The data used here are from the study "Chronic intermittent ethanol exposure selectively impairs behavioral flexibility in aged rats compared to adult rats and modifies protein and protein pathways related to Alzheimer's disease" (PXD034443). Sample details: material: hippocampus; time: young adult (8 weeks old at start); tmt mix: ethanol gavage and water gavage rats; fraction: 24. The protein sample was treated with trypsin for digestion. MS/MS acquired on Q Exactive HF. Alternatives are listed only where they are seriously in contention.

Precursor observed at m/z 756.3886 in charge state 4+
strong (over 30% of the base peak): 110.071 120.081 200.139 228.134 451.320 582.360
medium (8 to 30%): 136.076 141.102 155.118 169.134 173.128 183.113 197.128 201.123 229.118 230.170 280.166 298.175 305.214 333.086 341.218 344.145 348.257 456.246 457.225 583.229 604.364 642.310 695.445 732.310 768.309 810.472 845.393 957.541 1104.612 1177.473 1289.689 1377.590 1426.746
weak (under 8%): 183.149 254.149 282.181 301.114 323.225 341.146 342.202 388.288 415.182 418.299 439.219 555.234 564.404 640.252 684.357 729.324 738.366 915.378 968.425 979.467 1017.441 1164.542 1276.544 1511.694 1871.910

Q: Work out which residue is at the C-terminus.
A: Lysine [K].

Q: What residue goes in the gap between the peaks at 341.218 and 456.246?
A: Delta = 115.028; match: aspartate (D) (residue mass 115.027).

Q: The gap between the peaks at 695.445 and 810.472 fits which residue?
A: Observed 115.027, residue mass 115.027, matched to aspartate (D).

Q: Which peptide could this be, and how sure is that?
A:
#1 NLLDIDAPVTVC[Carbamidomethyl]GDIHGQFFDLMK[TMTpro], secure, 99%

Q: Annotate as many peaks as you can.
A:
mz,ion
451.32,y1
200.14,a2
582.36,y2
120.08,F immonium
228.13,b2
110.07,H immonium
201.12,int(VT)
169.13,int(PV-CO)
341.22,b3
229.12,int(LD)
695.45,y3
456.25,b4
280.17,int(PVT-H2O)
183.11,int(VT-H2O)
810.47,y4
333.09,int(C[Carbamidomethyl]GD)
1289.69,y8
298.18,int(PVT)
344.15,int(DID)
305.21,intact tag
1426.75,y9
197.13,int(PV)
173.13,int(VT-CO)
957.54,y5
1104.61,y6
415.18,int(DIDA)
738.37,b7-NH3
439.22,b4-NH3
1164.54,b21^2+
342.20,int(LLD)
684.36,b6
1871.91,y13

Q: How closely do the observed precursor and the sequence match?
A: Since the calculated m/z is 756.3889, the error works out to -0.4 ppm.

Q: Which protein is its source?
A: Protein phosphatase 3 catalytic subunit alpha (Ppp3ca, P63329), residues 77 to 100.

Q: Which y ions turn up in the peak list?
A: y1, y2, y3, y4, y5, y6, y8, y9 and y13.

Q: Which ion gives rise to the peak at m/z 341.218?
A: m/z 341.218 is b3: the first 3 residues (NLL), charge 1+.